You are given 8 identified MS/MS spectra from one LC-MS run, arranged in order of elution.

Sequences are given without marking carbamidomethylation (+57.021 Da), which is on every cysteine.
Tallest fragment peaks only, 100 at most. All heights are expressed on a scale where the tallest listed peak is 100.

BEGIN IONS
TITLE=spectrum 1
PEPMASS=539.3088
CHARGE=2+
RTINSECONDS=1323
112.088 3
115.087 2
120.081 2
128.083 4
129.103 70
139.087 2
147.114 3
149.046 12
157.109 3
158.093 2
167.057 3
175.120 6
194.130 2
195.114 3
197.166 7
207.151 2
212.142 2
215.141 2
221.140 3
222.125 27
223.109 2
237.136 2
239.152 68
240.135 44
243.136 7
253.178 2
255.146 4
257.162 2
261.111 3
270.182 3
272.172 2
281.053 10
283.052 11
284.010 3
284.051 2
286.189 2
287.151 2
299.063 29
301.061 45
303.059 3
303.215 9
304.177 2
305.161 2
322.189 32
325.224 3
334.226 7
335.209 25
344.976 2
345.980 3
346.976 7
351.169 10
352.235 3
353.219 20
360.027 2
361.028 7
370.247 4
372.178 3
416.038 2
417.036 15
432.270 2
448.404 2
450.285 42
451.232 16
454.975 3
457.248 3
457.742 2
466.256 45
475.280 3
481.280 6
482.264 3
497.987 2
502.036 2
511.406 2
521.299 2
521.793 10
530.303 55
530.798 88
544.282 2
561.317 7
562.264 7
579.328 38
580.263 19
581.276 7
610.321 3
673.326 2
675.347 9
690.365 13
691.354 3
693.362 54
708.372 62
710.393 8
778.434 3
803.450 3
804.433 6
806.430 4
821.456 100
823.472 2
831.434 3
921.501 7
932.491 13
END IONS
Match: QKLEEFRK
Conf.: very high
Calculated monoisotopic mass: 1076.5978 Da; Cleavages seen: 7 of 7; Stretches of unproven order: none
Fragment ions: 147.114 -> y1, 303.215 -> y2, 450.285 -> y3, 579.328 -> y4, 708.372 -> y5, 821.456 -> y6, 475.280 -> y7++, 257.162 -> b2, 370.247 -> b3, 466.256 -> b7++, 129.103 -> y1-H2O, 286.189 -> y2-NH3, 561.317 -> y4-H2O, 690.365 -> y5-H2O, 803.450 -> y6-H2O, 804.433 -> y6-NH3, 239.152 -> b2-H2O, 240.135 -> b2-NH3, 352.235 -> b3-H2O, 353.219 -> b3-NH3, 481.280 -> b4-H2O, 482.264 -> b4-NH3, 610.321 -> b5-H2O, 457.248 -> b7-H2O++, 457.742 -> b7-NH3++, 530.303 -> p-H2O++, 530.798 -> p-NH3++, 215.141 -> int. LE-CO, 243.136 -> int. LE, 304.177 -> int. FR, 372.178 -> int. LEE, 562.264 -> int. EEFR, 112.088 -> immonium R-NH3, 120.081 -> immonium F

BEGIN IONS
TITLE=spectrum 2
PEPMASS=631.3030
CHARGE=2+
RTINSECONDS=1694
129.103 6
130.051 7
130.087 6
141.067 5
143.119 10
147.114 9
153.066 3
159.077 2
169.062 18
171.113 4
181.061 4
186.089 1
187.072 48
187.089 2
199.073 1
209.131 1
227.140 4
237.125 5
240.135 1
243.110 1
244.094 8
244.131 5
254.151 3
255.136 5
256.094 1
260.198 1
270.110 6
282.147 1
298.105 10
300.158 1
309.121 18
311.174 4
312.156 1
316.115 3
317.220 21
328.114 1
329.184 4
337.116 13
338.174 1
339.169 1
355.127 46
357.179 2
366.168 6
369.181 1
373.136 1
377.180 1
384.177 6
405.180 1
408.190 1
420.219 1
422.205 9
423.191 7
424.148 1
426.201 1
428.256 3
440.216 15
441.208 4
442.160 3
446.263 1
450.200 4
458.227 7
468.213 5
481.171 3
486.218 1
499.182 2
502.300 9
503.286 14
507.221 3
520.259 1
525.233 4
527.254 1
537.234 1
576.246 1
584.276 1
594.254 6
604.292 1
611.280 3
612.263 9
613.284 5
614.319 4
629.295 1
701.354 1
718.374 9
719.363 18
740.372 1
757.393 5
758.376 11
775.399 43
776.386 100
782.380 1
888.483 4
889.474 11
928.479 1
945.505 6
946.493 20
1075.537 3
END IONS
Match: EGEGLGSEGQ(deam)GIK
Conf.: very high
Calculated monoisotopic mass: 1260.5834 Da; Cleavages seen: 10 of 12; Stretches of unproven order: E1-G2, S7-E8
Fragment ions: 147.114 -> y1, 260.198 -> y2, 317.220 -> y3, 446.263 -> y4, 503.286 -> y5, 719.363 -> y7, 776.386 -> y8, 889.474 -> y9, 946.493 -> y10, 1075.537 -> y11, 187.072 -> b2, 316.115 -> b3, 373.136 -> b4, 486.218 -> b5, 129.103 -> y1-H2O, 130.087 -> y1-NH3, 428.256 -> y4-H2O, 614.319 -> y6-H2O, 701.354 -> y7-H2O, 758.376 -> y8-H2O, 928.479 -> y10-H2O, 169.062 -> b2-H2O, 298.105 -> b3-H2O, 355.127 -> b4-H2O, 468.213 -> b5-H2O, 525.233 -> b6-H2O, 612.263 -> b7-H2O, 159.077 -> a2, 458.227 -> a5, 143.119 -> int. GL-CO, 171.113 -> int. GL, 244.094 -> int. GEG, 282.147 -> int. EGL-H2O, 300.158 -> int. EGL, 357.179 -> int. GEGL

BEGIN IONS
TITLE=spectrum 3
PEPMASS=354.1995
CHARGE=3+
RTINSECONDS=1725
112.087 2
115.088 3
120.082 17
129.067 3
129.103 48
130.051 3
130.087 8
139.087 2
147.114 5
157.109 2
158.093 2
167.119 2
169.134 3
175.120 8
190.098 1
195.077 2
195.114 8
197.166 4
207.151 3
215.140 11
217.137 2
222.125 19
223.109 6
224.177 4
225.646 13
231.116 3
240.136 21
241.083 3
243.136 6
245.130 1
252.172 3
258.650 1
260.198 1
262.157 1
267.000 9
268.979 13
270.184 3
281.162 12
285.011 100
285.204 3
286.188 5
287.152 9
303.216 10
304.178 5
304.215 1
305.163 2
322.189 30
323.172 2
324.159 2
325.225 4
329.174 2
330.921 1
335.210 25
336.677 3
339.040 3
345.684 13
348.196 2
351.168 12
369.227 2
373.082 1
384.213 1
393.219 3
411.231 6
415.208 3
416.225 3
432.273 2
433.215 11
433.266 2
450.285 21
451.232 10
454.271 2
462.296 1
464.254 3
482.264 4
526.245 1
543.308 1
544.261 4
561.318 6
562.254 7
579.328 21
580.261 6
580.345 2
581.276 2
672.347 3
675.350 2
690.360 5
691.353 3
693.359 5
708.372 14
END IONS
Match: (pyro)-QKLEEFRK
Conf.: very high
Calculated monoisotopic mass: 1059.5713 Da; Cleavages seen: 6 of 7; Stretches of unproven order: Q1-K2
Fragment ions: 147.114 -> y1, 303.216 -> y2, 450.285 -> y3, 225.646 -> y3++, 579.328 -> y4, 708.372 -> y5, 411.231 -> y6++, 240.136 -> b2, 482.264 -> b4, 129.103 -> y1-H2O, 130.087 -> y1-NH3, 285.204 -> y2-H2O, 286.188 -> y2-NH3, 432.273 -> y3-H2O, 561.318 -> y4-H2O, 281.162 -> y4-H2O++, 690.360 -> y5-H2O, 345.684 -> y5-H2O++, 222.125 -> b2-H2O, 223.109 -> b2-NH3, 335.210 -> b3-H2O, 464.254 -> b4-H2O, 325.225 -> a3, 454.271 -> a4, 348.196 -> p-H2O+++, 112.087 -> immonium R-NH3, 120.082 -> immonium F

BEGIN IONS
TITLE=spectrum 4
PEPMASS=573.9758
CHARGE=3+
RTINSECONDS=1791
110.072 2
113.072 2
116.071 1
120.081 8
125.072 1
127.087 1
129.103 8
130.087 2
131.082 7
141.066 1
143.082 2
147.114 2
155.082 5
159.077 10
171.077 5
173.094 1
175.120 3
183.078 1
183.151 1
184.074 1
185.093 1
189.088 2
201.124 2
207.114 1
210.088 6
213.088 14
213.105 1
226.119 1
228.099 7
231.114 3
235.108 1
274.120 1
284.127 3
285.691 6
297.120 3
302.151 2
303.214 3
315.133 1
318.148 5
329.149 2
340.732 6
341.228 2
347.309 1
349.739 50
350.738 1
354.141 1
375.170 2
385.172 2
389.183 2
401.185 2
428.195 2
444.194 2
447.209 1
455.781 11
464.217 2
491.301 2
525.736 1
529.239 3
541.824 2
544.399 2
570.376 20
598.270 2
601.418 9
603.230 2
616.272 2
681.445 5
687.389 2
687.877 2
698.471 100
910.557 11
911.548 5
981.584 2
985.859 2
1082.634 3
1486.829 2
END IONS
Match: ASSTGSFTAPDPGLKRK
Conf.: very high
Calculated monoisotopic mass: 1718.8951 Da; Cleavages seen: 10 of 16; Stretches of unproven order: A1-S2, S3-T4, G5-F7, P10-D11, L14-K15
Fragment ions: 147.114 -> y1, 303.214 -> y2, 544.399 -> y4, 601.418 -> y5, 698.471 -> y6, 349.739 -> y6++, 910.557 -> y8, 455.781 -> y8++, 981.584 -> y9, 491.301 -> y9++, 1082.634 -> y10, 541.824 -> y10++, 687.389 -> y13++, 159.077 -> b2, 129.103 -> y1-H2O, 130.087 -> y1-NH3, 681.445 -> y6-NH3, 341.228 -> y6-NH3++, 141.066 -> b2-H2O, 228.099 -> b3-H2O, 329.149 -> b4-H2O, 131.082 -> a2, 127.087 -> int. PG-CO, 155.082 -> int. PG, 171.077 -> int. ST-H2O, 173.094 -> int. TA, 185.093 -> int. PD-CO, 189.088 -> int. ST, 207.114 -> int. SF-CO, 213.088 -> int. PD, 235.108 -> int. SF, 284.127 -> int. APD, 385.172 -> int. TAPD, 120.081 -> immonium F

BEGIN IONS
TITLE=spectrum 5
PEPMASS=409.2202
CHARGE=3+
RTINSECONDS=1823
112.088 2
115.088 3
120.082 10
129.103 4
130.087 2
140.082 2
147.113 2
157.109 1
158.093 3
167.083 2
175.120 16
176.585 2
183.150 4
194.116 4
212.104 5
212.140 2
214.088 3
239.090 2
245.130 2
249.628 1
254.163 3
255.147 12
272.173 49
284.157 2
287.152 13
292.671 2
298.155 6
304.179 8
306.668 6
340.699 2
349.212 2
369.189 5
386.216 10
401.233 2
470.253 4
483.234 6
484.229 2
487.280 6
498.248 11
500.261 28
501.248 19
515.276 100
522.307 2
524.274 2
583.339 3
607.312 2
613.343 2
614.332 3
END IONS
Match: FRPNPLN(deam)NPR
Conf.: high
Alternatives: FRPNPLNN(deam)PR - very low
Calculated monoisotopic mass: 1224.6364 Da; Cleavages seen: 8 of 9; Stretches of unproven order: F1-R2
Fragment ions, taking the likeliest candidate: 175.120 -> y1, 272.173 -> y2, 386.216 -> y3, 501.248 -> y4, 614.332 -> y5, 304.179 -> b2, 401.233 -> b3, 515.276 -> b4, 306.668 -> b5++, 157.109 -> y1-H2O, 158.093 -> y1-NH3, 254.163 -> y2-H2O, 255.147 -> y2-NH3, 369.189 -> y3-NH3, 483.234 -> y4-H2O, 287.152 -> b2-NH3, 498.248 -> b4-NH3, 249.628 -> b4-NH3++, 298.155 -> b5-NH3++, 487.280 -> a4, 212.104 -> int. PN, 112.088 -> immonium R-NH3, 120.082 -> immonium F

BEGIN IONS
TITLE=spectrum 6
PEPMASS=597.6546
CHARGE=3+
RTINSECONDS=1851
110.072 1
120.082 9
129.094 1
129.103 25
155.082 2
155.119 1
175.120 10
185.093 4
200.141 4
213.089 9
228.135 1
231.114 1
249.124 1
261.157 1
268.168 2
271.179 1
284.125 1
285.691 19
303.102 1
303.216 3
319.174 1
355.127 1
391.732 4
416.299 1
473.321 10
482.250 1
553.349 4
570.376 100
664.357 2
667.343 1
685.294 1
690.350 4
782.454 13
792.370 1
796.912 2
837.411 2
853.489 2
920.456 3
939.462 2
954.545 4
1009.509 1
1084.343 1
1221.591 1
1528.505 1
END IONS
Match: AKASSTGSFTAPDPGLKR
Conf.: very high
Calculated monoisotopic mass: 1789.9323 Da; Cleavages seen: 11 of 17; Stretches of unproven order: A1-K2, S4-S8, P12-D13
Fragment ions: 175.120 -> y1, 303.216 -> y2, 416.299 -> y3, 473.321 -> y4, 570.376 -> y5, 285.691 -> y5++, 782.454 -> y7, 391.732 -> y7++, 853.489 -> y8, 954.545 -> y9, 200.141 -> b2, 271.179 -> b3, 690.350 -> b8, 837.411 -> b9, 1009.509 -> b11, 1221.591 -> b13, 553.349 -> y5-NH3, 920.456 -> b10-H2O, 155.082 -> int. PG, 185.093 -> int. PD-CO, 213.089 -> int. PD, 231.114 -> int. FT-H2O, 249.124 -> int. FT, 268.168 -> int. PGL, 284.125 -> int. APD, 120.082 -> immonium F

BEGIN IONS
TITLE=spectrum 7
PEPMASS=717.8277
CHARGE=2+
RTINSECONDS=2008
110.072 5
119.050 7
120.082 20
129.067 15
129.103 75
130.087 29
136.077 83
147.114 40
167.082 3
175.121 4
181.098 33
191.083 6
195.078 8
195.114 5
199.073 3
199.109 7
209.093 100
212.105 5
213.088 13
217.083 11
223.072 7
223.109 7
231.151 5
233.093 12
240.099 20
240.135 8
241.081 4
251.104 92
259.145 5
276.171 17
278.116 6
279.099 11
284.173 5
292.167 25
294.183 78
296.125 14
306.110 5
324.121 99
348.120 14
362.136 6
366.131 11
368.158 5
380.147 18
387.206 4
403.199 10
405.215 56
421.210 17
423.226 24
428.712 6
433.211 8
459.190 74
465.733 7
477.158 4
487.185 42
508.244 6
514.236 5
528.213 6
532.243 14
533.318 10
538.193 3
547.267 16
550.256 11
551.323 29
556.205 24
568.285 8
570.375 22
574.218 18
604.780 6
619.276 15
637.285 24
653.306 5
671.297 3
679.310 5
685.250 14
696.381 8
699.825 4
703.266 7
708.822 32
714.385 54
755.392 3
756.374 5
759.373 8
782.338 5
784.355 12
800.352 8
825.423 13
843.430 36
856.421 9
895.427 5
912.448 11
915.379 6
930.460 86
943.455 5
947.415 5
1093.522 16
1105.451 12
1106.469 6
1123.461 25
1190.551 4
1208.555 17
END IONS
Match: EPDYSEYKEFK
Conf.: very high
Calculated monoisotopic mass: 1433.6351 Da; Cleavages seen: 10 of 10; Stretches of unproven order: none
Fragment ions: 147.114 -> y1, 294.183 -> y2, 423.226 -> y3, 551.323 -> y4, 714.385 -> y5, 843.430 -> y6, 930.460 -> y7, 465.733 -> y7++, 1093.522 -> y8, 547.267 -> y8++, 1208.555 -> y9, 604.780 -> y9++, 653.306 -> y10++, 129.103 -> y1-H2O, 130.087 -> y1-NH3, 276.171 -> y2-H2O, 405.215 -> y3-H2O, 696.381 -> y5-H2O, 825.423 -> y6-H2O, 912.448 -> y7-H2O, 1190.551 -> y9-H2O, 209.093 -> b2-H2O, 324.121 -> b3-H2O, 487.185 -> b4-H2O, 574.218 -> b5-H2O, 703.266 -> b6-H2O, 1123.461 -> b9-H2O, 199.109 -> a2, 708.822 -> p-H2O++, 199.073 -> int. SE-H2O, 213.088 -> int. PD, 217.083 -> int. SE, 223.109 -> int. YS-CO, 233.093 -> int. YS-H2O, 251.104 -> int. YS, 279.099 -> int. DY, 292.167 -> int. YK, 348.120 -> int. DYS-H2O, 362.136 -> int. YSE-H2O, 366.131 -> int. DYS, 380.147 -> int. YSE, 403.199 -> int. EYK-H2O, 421.210 -> int. EYK, 508.244 -> int. SEYK, 550.256 -> int. EYKE, 120.082 -> immonium F, 136.077 -> immonium Y

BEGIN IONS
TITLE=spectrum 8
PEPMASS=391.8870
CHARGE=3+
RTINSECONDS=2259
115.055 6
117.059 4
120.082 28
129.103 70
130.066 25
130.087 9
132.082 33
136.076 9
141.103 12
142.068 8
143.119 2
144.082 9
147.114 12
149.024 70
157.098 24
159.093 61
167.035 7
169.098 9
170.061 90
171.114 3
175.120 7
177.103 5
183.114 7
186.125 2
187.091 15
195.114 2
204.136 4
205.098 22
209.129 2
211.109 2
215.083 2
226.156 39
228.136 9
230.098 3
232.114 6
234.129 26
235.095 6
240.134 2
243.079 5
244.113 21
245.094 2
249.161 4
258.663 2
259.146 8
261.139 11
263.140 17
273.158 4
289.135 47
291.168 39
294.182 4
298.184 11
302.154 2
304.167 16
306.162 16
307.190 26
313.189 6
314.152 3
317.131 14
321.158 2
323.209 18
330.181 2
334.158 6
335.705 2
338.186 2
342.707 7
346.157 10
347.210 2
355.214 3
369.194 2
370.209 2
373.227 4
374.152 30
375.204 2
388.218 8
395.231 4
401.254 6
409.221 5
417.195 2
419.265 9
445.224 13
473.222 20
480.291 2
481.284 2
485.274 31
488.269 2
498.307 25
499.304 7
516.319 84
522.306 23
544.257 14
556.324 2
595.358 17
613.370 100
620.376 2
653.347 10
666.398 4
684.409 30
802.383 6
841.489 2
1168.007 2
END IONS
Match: WFGVAPPKSGK
Conf.: very high
Calculated monoisotopic mass: 1172.6342 Da; Cleavages seen: 8 of 10; Stretches of unproven order: W1-F2, G3-V4
Fragment ions: 147.114 -> y1, 204.136 -> y2, 291.168 -> y3, 419.265 -> y4, 516.319 -> y5, 258.663 -> y5++, 613.370 -> y6, 307.190 -> y6++, 684.409 -> y7, 342.707 -> y7++, 334.158 -> b2, 129.103 -> y1-H2O, 130.087 -> y1-NH3, 186.125 -> y2-H2O, 273.158 -> y3-H2O, 401.254 -> y4-H2O, 498.307 -> y5-H2O, 595.358 -> y6-H2O, 298.184 -> y6-H2O++, 666.398 -> y7-H2O, 306.162 -> a2, 228.136 -> int. GVA, 304.167 -> int. FGV, 313.189 -> int. PKS, 323.209 -> int. PPK, 370.209 -> int. PKSG, 375.204 -> int. FGVA, 120.082 -> immonium F, 159.093 -> immonium W

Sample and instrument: Organism of origin: Homo sapiens. Digestion protease: trypsin. The fragments were produced by HCD.